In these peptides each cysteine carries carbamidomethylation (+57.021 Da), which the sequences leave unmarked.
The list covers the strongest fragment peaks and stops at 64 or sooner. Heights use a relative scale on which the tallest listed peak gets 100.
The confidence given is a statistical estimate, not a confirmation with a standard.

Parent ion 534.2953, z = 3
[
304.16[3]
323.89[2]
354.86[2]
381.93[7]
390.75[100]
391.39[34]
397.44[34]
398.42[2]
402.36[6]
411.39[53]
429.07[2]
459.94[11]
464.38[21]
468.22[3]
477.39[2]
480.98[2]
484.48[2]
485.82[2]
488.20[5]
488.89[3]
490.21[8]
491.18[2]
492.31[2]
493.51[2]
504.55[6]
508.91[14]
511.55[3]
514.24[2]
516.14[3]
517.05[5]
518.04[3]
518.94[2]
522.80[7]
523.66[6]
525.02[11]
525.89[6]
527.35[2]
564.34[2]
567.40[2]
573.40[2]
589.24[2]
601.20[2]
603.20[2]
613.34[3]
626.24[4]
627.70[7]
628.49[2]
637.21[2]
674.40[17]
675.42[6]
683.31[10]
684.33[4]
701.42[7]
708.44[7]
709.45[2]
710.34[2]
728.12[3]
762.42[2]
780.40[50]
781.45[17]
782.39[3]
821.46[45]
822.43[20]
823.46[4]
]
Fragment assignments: 468.22 (y4+) | 626.24 (y6+ +SA) | 683.31 (y7+ +G) | 780.40 (y8+ +P) | 390.75 (y8++) | 464.38 (y9++ +F) | 527.35 (b5+) | 674.40 (b6+ +F) | 821.46 (b7+ +F) | 411.39 (b7++) | 459.94 (b8++ +P) | 675.42 (b6+ iso1) | 781.45 (y8+ iso1) | 822.43 (b7+ iso1)
Likeliest peptide: LRSGLFFPGSAYASK (99%)
Mods: none | Chemical formula: C75H113N19O20 | Monoisotopic mass: 1599.8409 Da | Share of listed intensity explained: 59% | Bond coverage: 6 of 14 | Measured neutral mass: 1599.864 Da

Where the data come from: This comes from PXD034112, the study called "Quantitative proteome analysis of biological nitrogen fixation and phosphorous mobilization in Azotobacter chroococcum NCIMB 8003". Label-free quantitative proteomics of the free-living diazotroph Azotobacter chroococcum grown under nitrogen-fixing (diazotrophic) and/or phosphorus-mobilizing conditions. Cells were sampled at matched growth and consumption rates to compare proteome changes between conditions. The dataset was later reanalysed to test how statistical methods affect functional enrichment. Sample details: organism: Azotobacter chroococcum; strain: NCIMB 8003; material: cells. Cleavage enzyme: trypsin. Instrument: Orbitrap Fusion; fragmentation: CID. Fragment m/z values are accurate only to about 0.5.